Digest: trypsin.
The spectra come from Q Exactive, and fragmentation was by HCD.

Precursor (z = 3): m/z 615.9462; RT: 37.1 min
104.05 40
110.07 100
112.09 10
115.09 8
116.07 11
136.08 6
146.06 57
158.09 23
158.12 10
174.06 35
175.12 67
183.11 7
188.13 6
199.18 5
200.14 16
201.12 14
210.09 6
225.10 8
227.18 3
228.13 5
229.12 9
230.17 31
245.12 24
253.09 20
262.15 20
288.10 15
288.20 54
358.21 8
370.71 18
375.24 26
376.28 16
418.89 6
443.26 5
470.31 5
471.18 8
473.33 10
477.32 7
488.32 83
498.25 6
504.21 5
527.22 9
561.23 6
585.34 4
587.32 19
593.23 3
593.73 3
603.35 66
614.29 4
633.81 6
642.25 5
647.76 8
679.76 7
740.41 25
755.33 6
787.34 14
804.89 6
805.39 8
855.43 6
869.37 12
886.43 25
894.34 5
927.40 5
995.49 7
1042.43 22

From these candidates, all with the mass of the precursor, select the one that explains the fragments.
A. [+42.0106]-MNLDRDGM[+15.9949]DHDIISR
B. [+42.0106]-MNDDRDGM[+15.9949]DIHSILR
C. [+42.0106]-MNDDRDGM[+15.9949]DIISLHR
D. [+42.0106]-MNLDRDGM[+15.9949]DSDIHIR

(A)

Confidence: 0.99
What each peak is:
mz,ion
175.12,y1
262.15,y2
375.24,y3
488.32,y4
603.35,y5
740.41,y6
370.71,y6 2+
855.43,y7
174.06,b1
288.10,b2
787.34,b6
679.76,b11 2+
158.09,y1-NH3
245.12,y2-NH3
358.21,y3-NH3
470.31,y4-H2O
585.34,y5-H2O
995.49,y9-CH4SO
927.40,b8-CH4SO
1042.43,b9-CH4SO
146.06,a1
183.11,internal IS-H2O
199.18,internal II-CO
200.14,internal NL-CO
201.12,internal IS
225.10,internal DH-CO
227.18,internal II
228.13,internal NL
229.12,internal LD
253.09,internal DH
104.05,imm M
110.07,imm H
112.09,imm R-NH3